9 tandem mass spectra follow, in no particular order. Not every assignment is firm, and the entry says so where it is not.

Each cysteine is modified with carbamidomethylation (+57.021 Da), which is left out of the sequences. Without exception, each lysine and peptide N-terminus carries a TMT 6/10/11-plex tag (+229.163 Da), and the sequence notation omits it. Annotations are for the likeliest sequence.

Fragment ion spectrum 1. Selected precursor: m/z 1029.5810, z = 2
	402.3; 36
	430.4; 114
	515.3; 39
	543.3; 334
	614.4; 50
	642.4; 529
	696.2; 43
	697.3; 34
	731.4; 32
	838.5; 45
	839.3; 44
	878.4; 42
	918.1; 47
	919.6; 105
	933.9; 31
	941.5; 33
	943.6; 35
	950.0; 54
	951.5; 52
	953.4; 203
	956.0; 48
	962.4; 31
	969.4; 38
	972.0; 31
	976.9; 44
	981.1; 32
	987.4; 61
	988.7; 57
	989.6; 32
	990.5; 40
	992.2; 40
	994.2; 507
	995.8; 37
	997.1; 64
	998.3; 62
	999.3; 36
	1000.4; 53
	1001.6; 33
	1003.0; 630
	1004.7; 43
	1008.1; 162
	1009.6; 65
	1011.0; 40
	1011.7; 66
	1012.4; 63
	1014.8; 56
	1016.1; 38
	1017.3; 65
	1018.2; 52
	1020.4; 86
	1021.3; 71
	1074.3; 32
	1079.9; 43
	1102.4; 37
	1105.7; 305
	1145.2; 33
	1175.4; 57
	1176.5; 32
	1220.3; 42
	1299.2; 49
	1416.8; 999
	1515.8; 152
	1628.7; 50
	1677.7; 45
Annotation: 731.4 [y7+], 878.4 [y8+], 1105.7 [y10+], 1416.8 [y13+], 1515.8 [y14+], 430.4 [b2+], 543.3 [b3+], 642.4 [b4+], 838.5 [b6+], 953.4 [b7+], 402.3 [a2+], 515.3 [a3+], 614.4 [a4+], 1020.4 [precursor-H2O++]
Rank 1: SLLVPVDNIFNASQGVR [90%]
Formula: C89[13C]4H153N24[15N]O27
Error: +0.1 ppm
Residues the ladder does not order: S1-L2, P5-V6, N8-I9, N11-R17

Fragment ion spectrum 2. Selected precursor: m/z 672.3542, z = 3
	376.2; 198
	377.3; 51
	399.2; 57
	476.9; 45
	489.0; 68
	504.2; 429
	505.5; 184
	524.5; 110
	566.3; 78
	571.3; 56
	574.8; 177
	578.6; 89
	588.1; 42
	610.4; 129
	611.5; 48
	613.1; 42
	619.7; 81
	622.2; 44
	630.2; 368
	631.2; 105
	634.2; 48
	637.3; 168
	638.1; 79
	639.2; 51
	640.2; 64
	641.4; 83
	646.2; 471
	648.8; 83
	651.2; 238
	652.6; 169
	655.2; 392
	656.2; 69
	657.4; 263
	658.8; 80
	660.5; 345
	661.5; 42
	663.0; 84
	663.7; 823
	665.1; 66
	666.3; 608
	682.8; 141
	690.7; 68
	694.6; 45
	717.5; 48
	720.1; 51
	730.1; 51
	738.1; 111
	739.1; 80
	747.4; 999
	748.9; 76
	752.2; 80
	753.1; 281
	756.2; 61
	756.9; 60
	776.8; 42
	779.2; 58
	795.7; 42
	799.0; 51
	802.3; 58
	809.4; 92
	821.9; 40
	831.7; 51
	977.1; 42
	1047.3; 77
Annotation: 376.2 [y1+], 504.2 [y2+], 651.2 [y3+], 738.1 [y4+], 1047.3 [b8+], 524.5 [b8++], 574.8 [b9++], 682.8 [b11++], 630.2 [b10-H2O++], 747.4 [b12-H2O++], 666.3 [precursor-H2O+++], 377.3 [y1+ isotope]
Rank 1: ELGNFDAATESFQK [90%]
Formula: C84[13C]8H141N19[15N]2O29
Error: -0.3 ppm
Residues the ladder does not order: E1-A8

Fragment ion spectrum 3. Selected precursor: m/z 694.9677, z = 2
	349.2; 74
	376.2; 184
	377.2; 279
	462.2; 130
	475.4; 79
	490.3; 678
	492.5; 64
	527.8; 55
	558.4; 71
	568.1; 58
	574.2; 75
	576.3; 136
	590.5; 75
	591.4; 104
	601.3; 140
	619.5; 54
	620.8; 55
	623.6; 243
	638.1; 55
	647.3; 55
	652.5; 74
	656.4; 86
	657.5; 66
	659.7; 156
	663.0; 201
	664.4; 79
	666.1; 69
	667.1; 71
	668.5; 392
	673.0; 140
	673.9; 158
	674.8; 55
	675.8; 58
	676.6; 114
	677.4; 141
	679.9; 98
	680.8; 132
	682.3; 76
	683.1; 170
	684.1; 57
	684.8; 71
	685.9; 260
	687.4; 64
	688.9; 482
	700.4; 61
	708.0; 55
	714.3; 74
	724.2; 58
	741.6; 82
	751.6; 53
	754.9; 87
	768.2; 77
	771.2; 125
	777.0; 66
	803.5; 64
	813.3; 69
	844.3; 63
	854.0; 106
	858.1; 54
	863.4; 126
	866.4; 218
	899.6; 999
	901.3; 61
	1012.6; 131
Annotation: 376.2 [y1+], 475.4 [y2+], 576.3 [y3+], 899.6 [y6+], 1012.6 [y7+], 377.2 [b1+], 490.3 [b2+], 700.4 [b4+], 558.4 [y3-H2O+], 682.3 [b4-H2O+], 349.2 [a1+], 462.2 [a2+], 685.9 [precursor-H2O++]
Rank 1: FIPLITVK [99%]
Formula: C63[13C]8H119N11[15N]2O14
Error: -0.0 ppm
Residues the ladder does not order: P3-L4

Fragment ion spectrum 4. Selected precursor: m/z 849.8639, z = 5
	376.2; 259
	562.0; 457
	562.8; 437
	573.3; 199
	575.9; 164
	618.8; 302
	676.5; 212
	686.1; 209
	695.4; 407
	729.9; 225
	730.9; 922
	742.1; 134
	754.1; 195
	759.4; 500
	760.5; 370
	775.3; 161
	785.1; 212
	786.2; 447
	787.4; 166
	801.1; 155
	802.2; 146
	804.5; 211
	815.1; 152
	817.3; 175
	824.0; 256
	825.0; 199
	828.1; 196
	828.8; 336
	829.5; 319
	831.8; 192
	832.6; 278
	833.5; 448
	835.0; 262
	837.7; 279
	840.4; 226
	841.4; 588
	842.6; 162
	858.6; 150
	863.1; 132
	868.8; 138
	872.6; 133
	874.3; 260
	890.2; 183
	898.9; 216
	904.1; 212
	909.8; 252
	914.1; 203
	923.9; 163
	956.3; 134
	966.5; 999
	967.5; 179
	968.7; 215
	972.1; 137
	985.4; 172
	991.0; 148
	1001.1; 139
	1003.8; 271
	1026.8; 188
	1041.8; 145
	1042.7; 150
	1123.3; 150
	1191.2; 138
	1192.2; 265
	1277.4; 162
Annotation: 376.2 [y1+], 828.8 [y5+], 1026.8 [y7+], 618.8 [y9++], 573.3 [b3+], 966.5 [b7-NH3+ or b16++]
Rank 1: DEVPQGQLGFYNAVAIPCYTTLTQILPPTEPLLK [60%]; other [40%]

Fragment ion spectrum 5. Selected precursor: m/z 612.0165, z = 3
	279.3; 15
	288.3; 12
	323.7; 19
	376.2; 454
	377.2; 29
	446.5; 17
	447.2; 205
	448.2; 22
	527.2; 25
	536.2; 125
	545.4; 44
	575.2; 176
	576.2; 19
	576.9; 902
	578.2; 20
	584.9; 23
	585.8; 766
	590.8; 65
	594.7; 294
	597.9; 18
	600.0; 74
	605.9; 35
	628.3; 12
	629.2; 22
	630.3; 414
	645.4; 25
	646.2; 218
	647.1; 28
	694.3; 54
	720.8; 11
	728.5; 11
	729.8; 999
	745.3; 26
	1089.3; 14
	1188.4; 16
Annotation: 376.2 [y1+], 447.2 [y2+], 575.2 [y3+], 646.2 [y4+], 745.3 [y5+], 545.4 [b8++], 630.3 [b10++], 729.8 [b12++], 536.2 [b8-H2O++], 585.8 [b9-H2O++], 605.9 [precursor-H2O+++], 377.2 [y1+ isotope], 448.2 [y2+ isotope], 576.2 [y3+ isotope], 647.1 [y4+ isotope]
Rank 1: LSQAEETTVAQAK [99%]
Formula: C73[13C]8H138N18[15N]2O27
Error: +1.5 ppm
Residues the ladder does not order: L1-T8

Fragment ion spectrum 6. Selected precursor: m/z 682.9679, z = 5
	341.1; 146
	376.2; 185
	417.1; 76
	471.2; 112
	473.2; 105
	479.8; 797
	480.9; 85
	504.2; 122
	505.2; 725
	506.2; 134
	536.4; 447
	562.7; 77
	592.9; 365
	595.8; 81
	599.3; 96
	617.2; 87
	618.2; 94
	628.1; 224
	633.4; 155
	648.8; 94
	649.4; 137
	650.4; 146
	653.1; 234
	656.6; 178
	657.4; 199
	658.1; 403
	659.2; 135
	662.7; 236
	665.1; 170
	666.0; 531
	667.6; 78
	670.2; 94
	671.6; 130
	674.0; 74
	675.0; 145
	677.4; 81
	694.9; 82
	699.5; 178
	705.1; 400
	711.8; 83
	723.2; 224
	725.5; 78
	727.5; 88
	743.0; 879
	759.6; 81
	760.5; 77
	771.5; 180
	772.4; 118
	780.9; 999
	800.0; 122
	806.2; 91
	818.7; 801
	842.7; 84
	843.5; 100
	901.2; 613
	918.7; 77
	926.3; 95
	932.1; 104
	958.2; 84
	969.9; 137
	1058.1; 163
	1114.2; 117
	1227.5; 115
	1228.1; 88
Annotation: 376.2 [y1+], 505.2 [y2+], 618.2 [y3+], 479.8 [y6++], 536.4 [y7++], 592.9 [y8++], 649.4 [y9++], 918.7 [y22+++], 658.1 [b4+], 800.0 [b12++], 901.2 [b14++], 1114.2 [b18++], 1227.5 [b20++], 506.2 [y2+ isotope], 659.2 [b4+ isotope]
Rank 1: ADLEPESFRPNLSDPSELLLPDQIEK [90%]
Formula: C146[13C]8H246N34[15N]2O50
Error: +0.3 ppm
Residues the ladder does not order: A1-E4, P5-L12, S13-D14, P15-E17, P21-Q23

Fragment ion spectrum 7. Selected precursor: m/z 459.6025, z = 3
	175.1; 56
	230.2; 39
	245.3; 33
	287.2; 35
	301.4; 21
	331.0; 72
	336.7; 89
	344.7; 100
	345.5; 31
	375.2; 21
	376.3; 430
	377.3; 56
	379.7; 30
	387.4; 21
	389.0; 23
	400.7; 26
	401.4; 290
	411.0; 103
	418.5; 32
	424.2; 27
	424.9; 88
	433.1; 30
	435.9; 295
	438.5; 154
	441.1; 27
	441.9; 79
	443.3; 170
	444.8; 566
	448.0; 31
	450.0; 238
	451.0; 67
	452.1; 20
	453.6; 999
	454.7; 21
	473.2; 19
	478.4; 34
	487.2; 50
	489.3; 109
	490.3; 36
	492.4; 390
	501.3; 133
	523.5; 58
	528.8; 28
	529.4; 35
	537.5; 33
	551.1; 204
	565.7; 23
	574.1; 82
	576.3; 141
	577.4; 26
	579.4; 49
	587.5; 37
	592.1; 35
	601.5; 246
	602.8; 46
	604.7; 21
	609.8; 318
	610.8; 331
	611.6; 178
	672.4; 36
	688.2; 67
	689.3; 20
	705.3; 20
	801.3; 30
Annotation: 376.3 [y1+], 489.3 [y2+], 576.3 [y3+], 705.3 [y4+], 389.0 [y5++], 601.5 [b3+], 672.4 [b4+], 336.7 [b4++], 801.3 [b5+], 401.4 [b5++], 444.8 [b6++], 501.3 [b7++], 435.9 [b6-H2O++], 492.4 [b7-H2O++], 344.7 [y4-NH3++ or y4-H2O++], 377.3 [y1+ isotope], 490.3 [y2+ isotope], 577.4 [y3+ isotope]
Rank 1: HSFAESLK [99%]
Formula: C57[13C]8H103N13[15N]2O17
Error: -0.6 ppm
Residues the ladder does not order: H1-F3

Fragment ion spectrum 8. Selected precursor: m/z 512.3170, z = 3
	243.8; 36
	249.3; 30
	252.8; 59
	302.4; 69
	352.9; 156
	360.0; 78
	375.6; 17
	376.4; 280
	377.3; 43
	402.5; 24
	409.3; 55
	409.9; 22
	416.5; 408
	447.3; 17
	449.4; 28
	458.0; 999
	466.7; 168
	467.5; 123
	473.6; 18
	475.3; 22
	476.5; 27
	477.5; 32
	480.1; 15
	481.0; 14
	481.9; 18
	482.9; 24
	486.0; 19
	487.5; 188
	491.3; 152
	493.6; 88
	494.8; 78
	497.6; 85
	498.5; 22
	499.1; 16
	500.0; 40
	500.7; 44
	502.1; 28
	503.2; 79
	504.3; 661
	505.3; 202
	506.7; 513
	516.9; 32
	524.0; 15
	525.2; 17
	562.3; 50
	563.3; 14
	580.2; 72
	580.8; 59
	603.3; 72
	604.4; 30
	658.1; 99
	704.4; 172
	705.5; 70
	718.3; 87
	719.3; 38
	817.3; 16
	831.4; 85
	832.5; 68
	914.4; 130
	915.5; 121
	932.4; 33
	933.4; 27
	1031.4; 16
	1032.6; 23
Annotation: 376.4 [y1+], 504.3 [y2+], 603.3 [y3+], 704.4 [y4+], 352.9 [y4++], 409.3 [y5++], 718.3 [b4+], 831.4 [b5+], 416.5 [b5++], 932.4 [b6+], 466.7 [b6++], 580.2 [b8++], 914.4 [b6-H2O+], 458.0 [b6-H2O++], 562.3 [a3+], 377.3 [y1+ isotope], 505.3 [y2+ isotope], 604.4 [y3+ isotope], 705.5 [y4+ isotope], 719.3 [b4+ isotope]
Rank 1: VFNQITVQK [99%]
Formula: C65[13C]8H121N15[15N]2O18
Error: +0.5 ppm
Residues the ladder does not order: V1-Q4

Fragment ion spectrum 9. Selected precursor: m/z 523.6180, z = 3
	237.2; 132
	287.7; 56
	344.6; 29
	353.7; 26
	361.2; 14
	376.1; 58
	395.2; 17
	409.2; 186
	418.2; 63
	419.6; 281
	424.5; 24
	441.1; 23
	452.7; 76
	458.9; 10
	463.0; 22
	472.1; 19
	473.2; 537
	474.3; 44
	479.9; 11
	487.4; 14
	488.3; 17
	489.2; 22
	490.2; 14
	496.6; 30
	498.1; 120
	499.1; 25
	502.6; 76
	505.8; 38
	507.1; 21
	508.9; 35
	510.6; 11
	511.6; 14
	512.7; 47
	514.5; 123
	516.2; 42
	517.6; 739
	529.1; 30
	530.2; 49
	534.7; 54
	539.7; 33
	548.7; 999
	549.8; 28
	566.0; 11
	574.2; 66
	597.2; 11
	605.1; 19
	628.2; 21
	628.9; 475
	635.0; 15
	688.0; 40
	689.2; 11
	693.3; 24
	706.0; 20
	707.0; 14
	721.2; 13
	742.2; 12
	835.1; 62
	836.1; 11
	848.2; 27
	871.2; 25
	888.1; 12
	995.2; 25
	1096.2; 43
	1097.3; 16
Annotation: 376.1 [y1+], 473.2 [y2+], 237.2 [y2++], 574.2 [y3+], 287.7 [y3++], 441.1 [y5++], 505.8 [y6++], 344.6 [b4++], 848.2 [b5+], 995.2 [b6+], 498.1 [b6++], 548.7 [b7++], 489.2 [b6-H2O++], 539.7 [b7-H2O++], 418.2 [a2+], 517.6 [precursor-H2O+++], 474.3 [y2+ isotope]
Rank 1: SEIECFTPK [99%]
Formula: C64[13C]8H115N13[15N]2O21S
Error: -0.0 ppm
Residues the ladder does not order: S1-I3

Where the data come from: The sample was prepared from Mus musculus. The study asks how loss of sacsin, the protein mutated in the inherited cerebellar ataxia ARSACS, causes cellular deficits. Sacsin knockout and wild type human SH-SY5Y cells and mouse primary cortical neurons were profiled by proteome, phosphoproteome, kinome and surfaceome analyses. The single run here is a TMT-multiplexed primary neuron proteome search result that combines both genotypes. The protease used was trypsin. Method used for fragmentation: CID. Low-resolution MS/MS; allow 0.5 m/z on fragment masses.